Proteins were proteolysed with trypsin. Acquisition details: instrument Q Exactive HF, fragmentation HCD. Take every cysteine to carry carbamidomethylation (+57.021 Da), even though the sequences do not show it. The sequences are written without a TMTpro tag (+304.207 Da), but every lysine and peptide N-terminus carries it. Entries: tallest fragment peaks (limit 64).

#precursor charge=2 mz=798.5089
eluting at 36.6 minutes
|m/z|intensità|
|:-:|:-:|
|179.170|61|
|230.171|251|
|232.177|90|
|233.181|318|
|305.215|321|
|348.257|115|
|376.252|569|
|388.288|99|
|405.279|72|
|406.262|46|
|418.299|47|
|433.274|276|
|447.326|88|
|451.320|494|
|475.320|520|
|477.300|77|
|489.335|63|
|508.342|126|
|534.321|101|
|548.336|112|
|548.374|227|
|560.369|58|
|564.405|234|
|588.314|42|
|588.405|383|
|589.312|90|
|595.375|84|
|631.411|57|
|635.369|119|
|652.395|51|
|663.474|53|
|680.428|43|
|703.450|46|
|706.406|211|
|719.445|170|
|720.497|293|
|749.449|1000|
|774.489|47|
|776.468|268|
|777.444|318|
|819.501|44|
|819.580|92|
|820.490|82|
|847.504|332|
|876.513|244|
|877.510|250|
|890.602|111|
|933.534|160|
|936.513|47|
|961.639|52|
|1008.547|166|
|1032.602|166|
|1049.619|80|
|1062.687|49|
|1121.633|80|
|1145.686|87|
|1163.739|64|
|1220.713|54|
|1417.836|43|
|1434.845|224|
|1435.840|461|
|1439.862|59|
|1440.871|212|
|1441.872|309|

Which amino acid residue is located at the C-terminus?
K = lysine.

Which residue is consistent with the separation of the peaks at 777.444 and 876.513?
For a gap of 99.069, the match is valine (V), with residue mass 99.068.

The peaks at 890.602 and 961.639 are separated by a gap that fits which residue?
A difference of 71.037 is observed; it matches alanine (A), residue mass 71.037.

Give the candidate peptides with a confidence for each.
QTTAAVGVLK (good)

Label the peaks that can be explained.
mz,ion
451.320,y1
564.405,y2
663.474,y3
720.497,y4
890.602,y6
961.639,y7
1062.687,y8
1163.739,y9
433.274,b1
534.321,b2
635.369,b3
706.406,b4
777.444,b5
876.513,b6
933.534,b7
1032.602,b8
1145.686,b9
405.279,a1
749.449,a5
305.215,whole tag
877.510,b6 isotope